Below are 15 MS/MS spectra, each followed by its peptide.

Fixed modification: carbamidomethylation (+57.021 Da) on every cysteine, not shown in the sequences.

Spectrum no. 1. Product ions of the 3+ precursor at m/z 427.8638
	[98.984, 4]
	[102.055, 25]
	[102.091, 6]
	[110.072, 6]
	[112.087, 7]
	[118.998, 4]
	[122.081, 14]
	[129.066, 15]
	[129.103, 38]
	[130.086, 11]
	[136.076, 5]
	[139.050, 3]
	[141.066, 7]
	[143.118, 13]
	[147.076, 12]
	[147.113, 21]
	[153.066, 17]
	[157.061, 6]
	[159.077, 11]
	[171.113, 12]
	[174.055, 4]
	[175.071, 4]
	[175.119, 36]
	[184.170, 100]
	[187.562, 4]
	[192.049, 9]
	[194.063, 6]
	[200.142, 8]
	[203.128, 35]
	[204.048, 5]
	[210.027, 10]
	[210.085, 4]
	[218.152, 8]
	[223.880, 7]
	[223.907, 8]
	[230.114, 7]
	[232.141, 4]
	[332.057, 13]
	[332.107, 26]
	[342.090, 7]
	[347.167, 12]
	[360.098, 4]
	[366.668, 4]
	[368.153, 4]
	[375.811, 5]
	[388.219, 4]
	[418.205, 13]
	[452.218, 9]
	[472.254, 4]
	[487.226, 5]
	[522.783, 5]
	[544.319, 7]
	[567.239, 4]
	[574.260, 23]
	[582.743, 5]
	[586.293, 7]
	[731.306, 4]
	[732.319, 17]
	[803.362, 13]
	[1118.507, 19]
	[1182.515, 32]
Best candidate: VSRENEDSM[Oxidation]AK (prob. 90%)
Modified residues: oxidation on M9
Matched intensity: 26%
Source protein: Eukaryotic translation initiation factor 3 subunit C (NIP1, P32497)
Peak identities:
129.10 → y1-H2O
1182.52 → y10
102.06 → imm E
147.11 → y1
1118.51 → y10-CH4SO
130.09 → y1-NH3
452.22 → y4
218.15 → y2
112.09 → imm R-NH3
586.29 → b5
582.74 → y10-H2O 2+
567.24 → y5
472.25 → b4
388.22 → y4-CH4SO

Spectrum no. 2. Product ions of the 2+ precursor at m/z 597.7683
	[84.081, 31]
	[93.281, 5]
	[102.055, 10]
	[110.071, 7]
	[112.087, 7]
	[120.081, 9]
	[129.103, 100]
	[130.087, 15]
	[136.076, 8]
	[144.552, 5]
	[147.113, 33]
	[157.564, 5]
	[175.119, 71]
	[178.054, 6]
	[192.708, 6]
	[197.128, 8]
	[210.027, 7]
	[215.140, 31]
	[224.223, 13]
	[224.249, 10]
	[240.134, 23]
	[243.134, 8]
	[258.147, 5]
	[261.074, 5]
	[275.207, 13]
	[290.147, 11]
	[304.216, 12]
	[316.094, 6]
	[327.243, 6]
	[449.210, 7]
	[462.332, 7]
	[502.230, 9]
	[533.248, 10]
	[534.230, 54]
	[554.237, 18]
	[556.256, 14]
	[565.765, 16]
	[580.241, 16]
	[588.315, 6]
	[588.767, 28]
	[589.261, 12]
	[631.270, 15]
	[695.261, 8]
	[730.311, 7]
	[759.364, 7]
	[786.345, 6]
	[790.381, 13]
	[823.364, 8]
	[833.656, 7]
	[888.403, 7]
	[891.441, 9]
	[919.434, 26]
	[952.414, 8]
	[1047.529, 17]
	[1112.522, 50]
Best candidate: ELEKEM[Oxidation]EDR (prob. 99%)
Modified residues: oxidation on M6
Matched intensity: 33%
Source protein: Bud site selection protein 22 (BUD22, Q04347)
Peak identities:
175.12 → y1
84.08 → imm K-NH3
215.14 → a2
588.77 → precursor-H2O 2+
631.27 → y5-CH4SO
589.26 → precursor-NH3 2+
290.15 → y2
533.25 → y8 2+
102.06 → a1
502.23 → y4-CH4SO
695.26 → y5
243.13 → b2
952.41 → y7
823.36 → y6
888.40 → y7-CH4SO
112.09 → imm R-NH3
759.36 → y6-CH4SO

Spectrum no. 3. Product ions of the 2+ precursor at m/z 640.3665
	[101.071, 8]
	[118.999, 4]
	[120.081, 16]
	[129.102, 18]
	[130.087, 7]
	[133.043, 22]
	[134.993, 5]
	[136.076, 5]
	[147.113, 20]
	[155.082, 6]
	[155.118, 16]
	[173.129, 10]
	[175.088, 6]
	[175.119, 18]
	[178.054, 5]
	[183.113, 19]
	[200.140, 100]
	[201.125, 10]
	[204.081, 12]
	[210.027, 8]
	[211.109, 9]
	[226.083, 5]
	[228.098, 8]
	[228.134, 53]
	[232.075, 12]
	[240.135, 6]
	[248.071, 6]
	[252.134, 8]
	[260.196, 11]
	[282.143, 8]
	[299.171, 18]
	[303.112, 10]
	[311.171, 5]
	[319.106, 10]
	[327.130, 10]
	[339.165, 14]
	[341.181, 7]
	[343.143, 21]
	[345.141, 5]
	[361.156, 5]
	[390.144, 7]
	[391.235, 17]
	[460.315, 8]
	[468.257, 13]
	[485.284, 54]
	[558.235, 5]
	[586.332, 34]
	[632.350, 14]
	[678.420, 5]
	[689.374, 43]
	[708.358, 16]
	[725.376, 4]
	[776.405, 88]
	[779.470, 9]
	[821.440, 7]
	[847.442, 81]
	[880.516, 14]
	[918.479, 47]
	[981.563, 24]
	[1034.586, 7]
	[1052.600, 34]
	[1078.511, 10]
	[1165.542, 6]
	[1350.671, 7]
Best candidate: NLATTTFASIIK (prob. 99%)
Modified residues: none
Matched intensity: 33%
Source protein: TATA-binding protein-associated factor MOT1 (MOT1, P32333)
Peak identities:
200.14 → a2
228.13 → b2
1052.60 → y10
981.56 → y9
147.11 → y1
129.10 → y1-H2O
299.17 → b3
120.08 → imm F
880.52 → y8
260.20 → y2
779.47 → y7
211.11 → b2-NH3
282.14 → b3-NH3
460.32 → y4
1034.59 → y10-H2O
130.09 → y1-NH3
678.42 → y6

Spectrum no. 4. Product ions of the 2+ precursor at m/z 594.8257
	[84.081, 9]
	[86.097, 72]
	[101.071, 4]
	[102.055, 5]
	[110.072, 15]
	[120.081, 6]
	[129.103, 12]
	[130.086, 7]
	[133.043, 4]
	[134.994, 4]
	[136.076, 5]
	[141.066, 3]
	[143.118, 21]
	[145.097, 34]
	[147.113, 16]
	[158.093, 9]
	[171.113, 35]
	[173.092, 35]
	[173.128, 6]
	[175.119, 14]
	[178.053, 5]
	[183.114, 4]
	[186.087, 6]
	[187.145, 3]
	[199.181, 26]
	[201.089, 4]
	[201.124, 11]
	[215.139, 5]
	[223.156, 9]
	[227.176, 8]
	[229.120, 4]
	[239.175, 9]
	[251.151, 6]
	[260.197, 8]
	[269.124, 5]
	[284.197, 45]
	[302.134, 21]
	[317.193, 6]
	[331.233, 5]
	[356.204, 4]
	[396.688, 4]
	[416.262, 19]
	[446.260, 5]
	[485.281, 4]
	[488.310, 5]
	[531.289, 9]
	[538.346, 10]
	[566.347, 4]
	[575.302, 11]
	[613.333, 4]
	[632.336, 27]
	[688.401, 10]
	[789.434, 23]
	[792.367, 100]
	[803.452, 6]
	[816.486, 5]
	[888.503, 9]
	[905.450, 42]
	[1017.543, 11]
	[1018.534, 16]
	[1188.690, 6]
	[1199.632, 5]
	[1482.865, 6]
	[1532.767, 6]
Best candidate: GILICTDVAAR (prob. 95%) / GILLCTDVAAR (prob. 5%)
I/L variants: identical fragment masses.
Modified residues: only the fixed ones
Matched intensity: 53%
Peak identities (top candidate):
792.37 → y7
86.10 → imm L/I
284.20 → b3
905.45 → y8
171.11 → b2
632.34 → y6
199.18 → internal IL-CO
143.12 → a2
416.26 → y4
1018.53 → y9
175.12 → y1
531.29 → y5
158.09 → y1-NH3
227.18 → internal IL
317.19 → y3
133.04 → imm C(cam)
396.69 → y7 2+

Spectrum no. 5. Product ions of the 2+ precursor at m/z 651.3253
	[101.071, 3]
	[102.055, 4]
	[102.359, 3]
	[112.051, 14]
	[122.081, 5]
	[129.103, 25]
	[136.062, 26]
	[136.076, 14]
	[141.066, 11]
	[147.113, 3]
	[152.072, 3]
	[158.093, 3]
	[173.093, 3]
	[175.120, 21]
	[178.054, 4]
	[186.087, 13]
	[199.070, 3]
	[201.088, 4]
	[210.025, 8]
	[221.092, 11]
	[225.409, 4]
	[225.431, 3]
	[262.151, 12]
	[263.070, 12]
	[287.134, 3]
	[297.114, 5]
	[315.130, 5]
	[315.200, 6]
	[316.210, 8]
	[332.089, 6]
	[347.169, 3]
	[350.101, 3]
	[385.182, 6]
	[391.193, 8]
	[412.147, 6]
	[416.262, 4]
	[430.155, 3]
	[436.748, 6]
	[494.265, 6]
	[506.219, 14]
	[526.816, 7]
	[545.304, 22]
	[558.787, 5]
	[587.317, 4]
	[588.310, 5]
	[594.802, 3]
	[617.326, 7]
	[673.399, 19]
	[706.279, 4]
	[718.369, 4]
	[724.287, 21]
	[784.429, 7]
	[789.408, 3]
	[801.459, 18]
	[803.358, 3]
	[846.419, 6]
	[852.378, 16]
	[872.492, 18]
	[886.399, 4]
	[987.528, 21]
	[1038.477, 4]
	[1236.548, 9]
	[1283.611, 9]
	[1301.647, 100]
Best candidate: GGAEDAQKEQIR (prob. 99%)
Modified residues: none
Matched intensity: 47%
Source protein: FACT complex subunit SPT16 (SPT16, P32558)
Peak identities:
1301.65 → precursor
545.30 → y4
987.53 → y8
175.12 → y1
673.40 → y5
801.46 → y6
872.49 → y7
186.09 → b3
784.43 → y6-NH3
494.27 → y8 2+
436.75 → y7 2+
412.15 → b5-H2O
315.13 → b4
558.79 → y9 2+
102.06 → imm E
416.26 → y3
886.40 → b9
158.09 → a3
430.16 → b5
101.07 → imm Q
287.13 → a4

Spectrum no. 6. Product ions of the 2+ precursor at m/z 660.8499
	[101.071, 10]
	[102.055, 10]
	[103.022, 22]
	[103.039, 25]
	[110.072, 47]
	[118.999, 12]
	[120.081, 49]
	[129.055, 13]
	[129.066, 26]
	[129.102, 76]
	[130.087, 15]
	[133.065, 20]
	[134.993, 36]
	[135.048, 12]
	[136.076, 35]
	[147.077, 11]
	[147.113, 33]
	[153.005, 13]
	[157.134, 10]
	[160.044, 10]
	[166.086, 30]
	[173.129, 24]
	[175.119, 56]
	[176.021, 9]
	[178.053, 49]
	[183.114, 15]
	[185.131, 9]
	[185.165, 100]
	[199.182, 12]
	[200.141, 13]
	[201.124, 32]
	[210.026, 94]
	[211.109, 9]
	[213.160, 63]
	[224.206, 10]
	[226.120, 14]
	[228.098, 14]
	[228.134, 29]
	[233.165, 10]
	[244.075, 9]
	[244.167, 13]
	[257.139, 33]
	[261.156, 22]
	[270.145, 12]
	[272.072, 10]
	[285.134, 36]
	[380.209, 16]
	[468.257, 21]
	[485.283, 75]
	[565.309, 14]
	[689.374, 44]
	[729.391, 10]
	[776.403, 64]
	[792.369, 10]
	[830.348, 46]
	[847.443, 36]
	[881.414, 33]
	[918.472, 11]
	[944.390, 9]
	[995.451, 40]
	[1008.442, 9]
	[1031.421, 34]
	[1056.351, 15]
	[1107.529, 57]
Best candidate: VILNSNDYNLR (prob. 99%)
Modified residues: none
Matched intensity: 19%
Source protein: Vacuolar membrane protein PEP3 (PEP3, P27801)
Peak identities:
185.17 → a2
213.16 → b2
175.12 → y1
995.45 → y8
136.08 → imm Y
881.41 → y7
565.31 → y4

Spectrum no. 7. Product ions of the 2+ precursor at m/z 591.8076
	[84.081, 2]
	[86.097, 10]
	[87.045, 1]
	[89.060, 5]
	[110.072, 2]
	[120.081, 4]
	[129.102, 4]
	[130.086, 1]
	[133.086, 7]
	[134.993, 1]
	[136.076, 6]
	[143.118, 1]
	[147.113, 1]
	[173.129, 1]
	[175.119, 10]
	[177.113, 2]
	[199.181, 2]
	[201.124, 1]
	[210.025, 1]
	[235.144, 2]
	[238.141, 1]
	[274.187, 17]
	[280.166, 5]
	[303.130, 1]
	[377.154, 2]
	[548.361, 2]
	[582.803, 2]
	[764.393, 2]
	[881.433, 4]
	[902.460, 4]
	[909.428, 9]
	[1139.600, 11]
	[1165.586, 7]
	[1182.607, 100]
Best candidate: RYSQLCTVR (prob. 90%)
Modified residues: only the fixed ones
Matched intensity: 68%
Source protein: CHY-type domain-containing protein (CHLRE_15g641750v5, A0A2K3CWW3)
Peak identities:
1182.61 → precursor
274.19 → y2
86.10 → imm L/I
175.12 → y1
909.43 → b7
136.08 → imm Y
881.43 → a7
582.80 → precursor-H2O 2+

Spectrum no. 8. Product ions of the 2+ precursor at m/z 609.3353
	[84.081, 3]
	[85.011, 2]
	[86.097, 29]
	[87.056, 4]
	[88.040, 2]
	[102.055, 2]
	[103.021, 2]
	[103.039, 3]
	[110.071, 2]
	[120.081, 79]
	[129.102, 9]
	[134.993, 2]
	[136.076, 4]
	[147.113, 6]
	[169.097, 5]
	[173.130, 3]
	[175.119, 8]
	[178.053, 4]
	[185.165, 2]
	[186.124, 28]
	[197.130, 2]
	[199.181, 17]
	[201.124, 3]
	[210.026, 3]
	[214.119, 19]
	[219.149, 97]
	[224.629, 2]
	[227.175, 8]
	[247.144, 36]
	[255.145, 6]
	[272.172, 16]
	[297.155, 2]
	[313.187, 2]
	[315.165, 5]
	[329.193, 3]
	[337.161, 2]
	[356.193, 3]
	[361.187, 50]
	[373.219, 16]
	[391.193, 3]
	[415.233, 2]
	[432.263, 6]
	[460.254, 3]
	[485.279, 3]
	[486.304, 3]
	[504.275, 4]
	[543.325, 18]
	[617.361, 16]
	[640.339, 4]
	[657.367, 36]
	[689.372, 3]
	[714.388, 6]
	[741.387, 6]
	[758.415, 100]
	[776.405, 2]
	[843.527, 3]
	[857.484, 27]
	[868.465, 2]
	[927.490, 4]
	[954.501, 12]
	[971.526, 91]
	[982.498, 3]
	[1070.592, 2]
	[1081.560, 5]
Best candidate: FVNVTNGITPR (prob. 99%)
Modified residues: none
Matched intensity: 84%
Source protein: Glycogen phosphorylase (GPH1, P06738)
Peak identities:
758.42 → y7
219.15 → a2
971.53 → y9
120.08 → imm F
361.19 → b3
247.14 → b2
657.37 → y6
86.10 → imm L/I
186.12 → internal VN-CO
857.48 → y8
214.12 → internal VN
543.33 → y5
272.17 → y2
373.22 → y3
954.50 → y9-NH3
175.12 → y1
255.15 → y2-NH3
432.26 → a4
741.39 → y7-NH3
315.17 → internal NVT
87.06 → imm N
640.34 → y6-NH3
486.30 → y4
356.19 → y3-NH3
201.12 → internal VT
460.25 → b4
173.13 → internal VT-CO
1070.59 → y10
297.16 → internal NVT-H2O
313.19 → internal VNV

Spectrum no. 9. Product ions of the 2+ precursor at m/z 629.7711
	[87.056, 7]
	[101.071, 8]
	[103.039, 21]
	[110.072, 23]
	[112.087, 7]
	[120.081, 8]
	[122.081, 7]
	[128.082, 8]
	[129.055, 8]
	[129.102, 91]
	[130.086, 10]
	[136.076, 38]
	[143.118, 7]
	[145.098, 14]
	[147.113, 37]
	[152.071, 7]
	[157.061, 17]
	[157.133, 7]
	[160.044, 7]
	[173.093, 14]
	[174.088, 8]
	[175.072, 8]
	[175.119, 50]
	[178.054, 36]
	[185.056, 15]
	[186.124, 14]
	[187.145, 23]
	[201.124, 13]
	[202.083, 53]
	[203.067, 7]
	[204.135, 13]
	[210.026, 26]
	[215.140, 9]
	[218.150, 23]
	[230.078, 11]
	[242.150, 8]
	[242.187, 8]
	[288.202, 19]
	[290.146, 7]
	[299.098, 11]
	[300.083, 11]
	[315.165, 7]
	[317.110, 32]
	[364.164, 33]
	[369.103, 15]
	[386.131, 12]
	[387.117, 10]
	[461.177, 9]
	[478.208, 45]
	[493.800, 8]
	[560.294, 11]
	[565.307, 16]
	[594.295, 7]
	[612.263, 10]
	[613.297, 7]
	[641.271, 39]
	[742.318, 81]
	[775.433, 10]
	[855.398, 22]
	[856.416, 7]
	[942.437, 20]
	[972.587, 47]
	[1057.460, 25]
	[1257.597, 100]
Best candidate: SNDSLTYNCGK (prob. 99%)
Modified residues: only the fixed ones
Matched intensity: 55%
Source protein: mRNA-decapping enzyme subunit 1 (DCP1, Q12517)
Peak identities:
129.10 → y1-H2O
742.32 → y6
202.08 → b2
478.21 → y4
641.27 → y5
136.08 → imm Y
147.11 → y1
364.16 → y3
317.11 → b3
1057.46 → y9
187.15 → internal LT-CO
855.40 → y7
942.44 → y8
185.06 → b2-NH3
186.12 → y2-H2O
201.12 → internal SL
204.14 → y2
386.13 → b4-H2O
230.08 → internal ND
299.10 → b3-H2O
300.08 → b3-NH3
387.12 → b4-NH3
130.09 → y1-NH3
461.18 → y4-NH3
215.14 → internal LT
174.09 → a2
175.07 → internal DS-CO
203.07 → internal DS
87.06 → imm N

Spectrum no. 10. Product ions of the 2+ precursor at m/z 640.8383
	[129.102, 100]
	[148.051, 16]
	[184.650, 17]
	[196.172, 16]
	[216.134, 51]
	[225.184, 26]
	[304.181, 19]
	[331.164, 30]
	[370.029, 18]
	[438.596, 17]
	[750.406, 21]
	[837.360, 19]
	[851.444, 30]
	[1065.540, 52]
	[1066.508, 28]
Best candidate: SKDVTDSATTKK (prob. 90%)
Modified residues: none
Matched intensity: 62%
Source protein: Suppressor protein STM1 (STM1, P39015)
Peak identities:
129.10 → y1-H2O
1065.54 → y10
216.13 → b2
331.16 → b3
851.44 → y8
750.41 → y7

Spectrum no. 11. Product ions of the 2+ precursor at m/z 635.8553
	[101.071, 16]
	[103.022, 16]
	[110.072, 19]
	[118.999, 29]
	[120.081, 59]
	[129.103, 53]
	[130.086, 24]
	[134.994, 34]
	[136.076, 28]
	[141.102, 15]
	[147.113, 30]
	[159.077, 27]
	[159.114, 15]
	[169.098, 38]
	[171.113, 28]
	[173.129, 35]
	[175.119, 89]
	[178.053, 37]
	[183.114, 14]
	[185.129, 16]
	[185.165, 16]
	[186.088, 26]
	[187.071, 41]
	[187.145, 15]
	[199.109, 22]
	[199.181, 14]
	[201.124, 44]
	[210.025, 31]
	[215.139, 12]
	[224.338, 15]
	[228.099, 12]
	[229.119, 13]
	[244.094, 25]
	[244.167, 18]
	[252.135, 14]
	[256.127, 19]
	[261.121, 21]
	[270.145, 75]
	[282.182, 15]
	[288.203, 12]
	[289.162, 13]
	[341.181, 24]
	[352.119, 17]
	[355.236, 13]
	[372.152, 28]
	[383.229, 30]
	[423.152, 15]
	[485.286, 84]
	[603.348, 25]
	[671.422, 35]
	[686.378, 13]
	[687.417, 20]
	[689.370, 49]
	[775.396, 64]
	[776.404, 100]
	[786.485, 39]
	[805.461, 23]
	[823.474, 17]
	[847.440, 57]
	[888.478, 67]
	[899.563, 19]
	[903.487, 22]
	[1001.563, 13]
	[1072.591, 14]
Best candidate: TPAILGDVLTDR (prob. 99%)
Modified residues: none
Matched intensity: 25%
Source protein: Transaminated amino acid decarboxylase (ARO10, Q06408)
Peak identities:
175.12 → y1
270.15 → b3
888.48 → y8
775.40 → y7
383.23 → b4
171.11 → a2
603.35 → y5
199.11 → b2
282.18 → internal PAI
1072.59 → y10
252.14 → b3-H2O
1001.56 → y9
355.24 → a4

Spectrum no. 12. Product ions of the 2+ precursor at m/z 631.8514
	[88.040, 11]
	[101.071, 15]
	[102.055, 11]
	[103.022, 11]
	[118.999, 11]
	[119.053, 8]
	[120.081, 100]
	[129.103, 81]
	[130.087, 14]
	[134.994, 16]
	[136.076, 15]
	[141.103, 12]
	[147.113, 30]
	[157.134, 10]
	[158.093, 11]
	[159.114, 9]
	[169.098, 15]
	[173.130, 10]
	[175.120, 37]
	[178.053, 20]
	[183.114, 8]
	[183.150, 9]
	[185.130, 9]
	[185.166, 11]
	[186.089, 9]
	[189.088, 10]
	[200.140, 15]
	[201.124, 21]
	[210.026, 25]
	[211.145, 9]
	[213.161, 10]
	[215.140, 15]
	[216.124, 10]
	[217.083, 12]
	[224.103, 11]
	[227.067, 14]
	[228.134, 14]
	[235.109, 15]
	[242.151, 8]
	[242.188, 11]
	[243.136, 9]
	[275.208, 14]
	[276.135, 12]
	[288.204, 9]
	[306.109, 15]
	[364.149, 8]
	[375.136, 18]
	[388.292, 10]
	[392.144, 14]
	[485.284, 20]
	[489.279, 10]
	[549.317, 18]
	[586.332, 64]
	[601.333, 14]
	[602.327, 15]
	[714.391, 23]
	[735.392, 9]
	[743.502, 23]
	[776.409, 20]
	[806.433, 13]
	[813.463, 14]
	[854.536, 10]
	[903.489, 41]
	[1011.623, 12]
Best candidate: [Acetyl]-SDFQLEILKK (prob. 99%)
Modified residues: acetylation on the N-terminus
Matched intensity: 33%
Source protein: Phenylalanine--tRNA ligase alpha subunit (FRS2, P15625)
Peak identities:
120.08 → imm F
129.10 → y1-H2O
147.11 → y1
743.50 → y6
101.07 → imm Q
392.14 → b3
130.09 → y1-NH3
275.21 → y2
227.07 → b2-H2O
217.08 → a2
102.06 → a1
88.04 → imm D
388.29 → y3
854.54 → y7-NH3
364.15 → a3

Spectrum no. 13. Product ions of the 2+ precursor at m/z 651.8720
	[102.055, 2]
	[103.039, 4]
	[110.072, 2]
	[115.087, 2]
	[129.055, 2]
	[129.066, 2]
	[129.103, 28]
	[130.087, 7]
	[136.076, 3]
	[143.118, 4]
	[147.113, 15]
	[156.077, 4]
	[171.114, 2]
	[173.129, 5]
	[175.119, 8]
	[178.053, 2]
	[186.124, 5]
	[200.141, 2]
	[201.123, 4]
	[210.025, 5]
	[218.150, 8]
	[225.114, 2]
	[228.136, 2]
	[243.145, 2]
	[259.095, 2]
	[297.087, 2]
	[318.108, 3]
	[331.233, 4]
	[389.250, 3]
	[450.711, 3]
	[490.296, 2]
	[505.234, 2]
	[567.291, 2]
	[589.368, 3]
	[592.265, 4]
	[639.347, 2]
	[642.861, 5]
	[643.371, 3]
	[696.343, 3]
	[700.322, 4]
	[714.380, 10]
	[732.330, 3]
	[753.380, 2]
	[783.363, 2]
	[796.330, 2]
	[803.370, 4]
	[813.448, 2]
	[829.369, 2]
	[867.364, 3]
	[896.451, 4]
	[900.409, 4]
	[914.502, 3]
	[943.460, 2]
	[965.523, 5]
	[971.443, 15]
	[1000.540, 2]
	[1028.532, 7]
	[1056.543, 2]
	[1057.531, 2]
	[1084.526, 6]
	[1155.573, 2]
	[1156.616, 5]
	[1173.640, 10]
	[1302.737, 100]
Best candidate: SIREIDVTGGKK (prob. 99%)
Modified residues: none
Matched intensity: 54%
Source protein: Small ribosomal subunit protein eS7B (RPS7B, P48164)
Peak identities:
1302.74 → precursor
129.10 → y1-H2O
147.11 → y1
714.38 → b6
130.09 → y1-NH3
1028.53 → b10
642.86 → precursor-H2O 2+
173.13 → a2
201.12 → b2
589.37 → y6
914.50 → b8
389.25 → y4
1000.54 → a10
102.06 → imm E
813.45 → b7
490.30 → y5

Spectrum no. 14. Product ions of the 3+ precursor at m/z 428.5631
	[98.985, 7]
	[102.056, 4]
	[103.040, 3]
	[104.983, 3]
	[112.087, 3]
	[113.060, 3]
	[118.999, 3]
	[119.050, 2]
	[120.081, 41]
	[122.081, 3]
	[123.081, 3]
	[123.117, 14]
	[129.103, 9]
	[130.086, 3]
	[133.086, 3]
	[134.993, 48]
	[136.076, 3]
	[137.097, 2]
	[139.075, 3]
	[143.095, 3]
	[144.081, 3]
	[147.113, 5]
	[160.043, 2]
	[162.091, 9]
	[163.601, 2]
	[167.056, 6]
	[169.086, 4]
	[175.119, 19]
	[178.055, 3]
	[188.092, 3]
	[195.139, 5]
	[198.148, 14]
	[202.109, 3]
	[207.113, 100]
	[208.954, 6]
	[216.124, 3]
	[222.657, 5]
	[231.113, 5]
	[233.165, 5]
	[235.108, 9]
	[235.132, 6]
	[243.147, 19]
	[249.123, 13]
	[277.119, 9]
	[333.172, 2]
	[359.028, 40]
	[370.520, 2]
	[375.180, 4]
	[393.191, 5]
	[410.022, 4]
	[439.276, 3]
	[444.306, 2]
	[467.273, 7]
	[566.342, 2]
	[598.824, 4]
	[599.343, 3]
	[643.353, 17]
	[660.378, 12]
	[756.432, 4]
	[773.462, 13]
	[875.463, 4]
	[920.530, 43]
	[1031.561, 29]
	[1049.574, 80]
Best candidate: SFEFLSELRR (prob. 99%)
Modified residues: none
Matched intensity: 58%
Source protein: Vacuolar cation-transporting ATPase YPK9 (YPK9, Q12697)
Peak identities:
207.11 → a2
1049.57 → y8
920.53 → y7
120.08 → imm F
1031.56 → y8-H2O
175.12 → y1
643.35 → y5-NH3
249.12 → internal FE-CO
773.46 → y6
660.38 → y5
277.12 → internal FE
235.11 → b2
222.66 → y3 2+
756.43 → y6-NH3
598.82 → y9 2+
102.06 → imm E
112.09 → imm R-NH3
444.31 → y3

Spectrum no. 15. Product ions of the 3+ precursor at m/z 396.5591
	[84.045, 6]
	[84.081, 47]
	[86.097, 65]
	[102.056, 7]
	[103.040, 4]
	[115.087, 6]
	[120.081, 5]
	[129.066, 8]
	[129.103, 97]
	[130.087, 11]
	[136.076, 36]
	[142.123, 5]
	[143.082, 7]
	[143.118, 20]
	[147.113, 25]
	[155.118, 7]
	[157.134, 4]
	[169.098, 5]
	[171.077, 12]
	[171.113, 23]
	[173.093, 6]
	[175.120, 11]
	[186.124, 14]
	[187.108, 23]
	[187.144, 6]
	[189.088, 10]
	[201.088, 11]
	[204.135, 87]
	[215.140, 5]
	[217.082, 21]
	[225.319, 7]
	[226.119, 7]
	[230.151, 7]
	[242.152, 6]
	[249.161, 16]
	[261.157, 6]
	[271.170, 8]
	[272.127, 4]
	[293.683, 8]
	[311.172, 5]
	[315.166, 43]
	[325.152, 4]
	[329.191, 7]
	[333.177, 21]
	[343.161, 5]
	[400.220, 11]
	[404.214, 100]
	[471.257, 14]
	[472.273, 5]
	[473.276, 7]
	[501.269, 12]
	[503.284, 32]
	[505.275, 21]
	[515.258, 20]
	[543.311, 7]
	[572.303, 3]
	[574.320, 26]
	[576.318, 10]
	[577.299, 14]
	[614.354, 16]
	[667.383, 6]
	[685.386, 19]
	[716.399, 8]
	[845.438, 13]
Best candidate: LTKEAAAVAEGK (prob. 99%)
Modified residues: none
Matched intensity: 73%
Source protein: Large ribosomal subunit protein eL8A (RPL8A, P17076)
Peak identities:
404.21 → y4
129.10 → y1-H2O
204.14 → y2
86.10 → imm L/I
84.08 → imm K-NH3
315.17 → y3-H2O
503.28 → y5
574.32 → y6
147.11 → y1
187.11 → y2-NH3
171.11 → internal AV
333.18 → y3
143.12 → internal AV-CO
685.39 → b7
614.35 → b6
186.12 → y2-H2O
845.44 → y9
201.09 → internal EA
400.22 → internal KEAA
130.09 → y1-NH3
716.40 → y8
230.15 → internal TK
143.08 → internal AA
543.31 → b5
102.06 → imm E
115.09 → internal AA-CO
667.38 → b7-H2O
242.15 → internal AAV
187.14 → a2
173.09 → internal EA-CO
84.05 → imm E-H2O
472.27 → b4
215.14 → b2
343.16 → internal EAAA
272.13 → internal EAA

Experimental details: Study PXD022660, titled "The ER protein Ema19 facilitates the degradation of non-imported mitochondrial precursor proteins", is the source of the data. The study's record names Chlamydomonas reinhardtii and Saccharomyces cerevisiae. Cleaved with trypsin. Note that the instrument was Q Exactive HF. Processing: isotope clusters collapsed and converted to charge 1; other peaks left as measured.